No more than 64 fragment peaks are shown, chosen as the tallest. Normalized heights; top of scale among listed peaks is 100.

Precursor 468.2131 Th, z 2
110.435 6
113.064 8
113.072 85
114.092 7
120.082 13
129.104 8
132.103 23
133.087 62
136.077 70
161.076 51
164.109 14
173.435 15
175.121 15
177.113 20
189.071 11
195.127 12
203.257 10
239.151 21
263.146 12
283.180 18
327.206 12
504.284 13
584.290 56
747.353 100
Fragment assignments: 175.121: y1 +R; 584.290: y4 +DFF; 747.353: y5 +Y; 189.071: b2 +GM; 161.076: a2; 120.082: immonium F; 136.077: immonium Y
ID: GMYDFFR
Estimated confidence: 80%

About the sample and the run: Proteins were subjected to digestion with trypsin. Fragmentation by HCD; spectra measured on Orbitrap Fusion.